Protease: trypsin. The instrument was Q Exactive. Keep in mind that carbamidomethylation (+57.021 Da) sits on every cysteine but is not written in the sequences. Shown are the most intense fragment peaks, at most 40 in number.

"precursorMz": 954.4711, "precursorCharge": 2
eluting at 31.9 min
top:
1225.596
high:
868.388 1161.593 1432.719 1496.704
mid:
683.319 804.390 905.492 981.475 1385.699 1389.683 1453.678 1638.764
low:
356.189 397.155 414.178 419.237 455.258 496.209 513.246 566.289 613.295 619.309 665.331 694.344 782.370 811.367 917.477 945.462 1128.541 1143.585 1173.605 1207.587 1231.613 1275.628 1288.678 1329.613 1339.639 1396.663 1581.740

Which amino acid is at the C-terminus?
Residue: lysine (K).

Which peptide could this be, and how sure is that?
VAVGGAGGNPFLGQSM(ox)SSQK
Confidence: confident, 99%
Not ruled out: none in contention

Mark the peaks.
[(811.367, "y(7)"), (868.388, "y(8)"), (981.475, "y(9)"), (1128.541, "y(10)"), (1225.596, "y(11)"), (613.295, "y(11)++"), (1339.639, "y(12)"), (1396.663, "y(13)"), (1453.678, "y(14)"), (1581.740, "y(16)"), (1638.764, "y(17)"), (619.309, "y(6)-CH4SO"), (804.390, "y(8)-CH4SO"), (917.477, "y(9)-CH4SO"), (1161.593, "y(11)-CH4SO"), (1207.587, "y(11)-H2O"), (1389.683, "y(14)-CH4SO"), (782.370, "y(16)-H2O++"), (945.462, "parent-H2O++")]

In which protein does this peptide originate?
ATP-dependent zinc metalloprotease FTSH 5, chloroplastic (FTSH5, Q9FH02), residues 617 to 636; number of other genes with the same peptide: 1.

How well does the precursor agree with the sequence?
A theoretical m/z of 954.4676 puts the error at +3.6 ppm.

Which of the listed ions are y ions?
y7, y8, y9, y10, y11, y12, y13, y14, y16 and y17.

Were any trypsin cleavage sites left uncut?
No site was missed.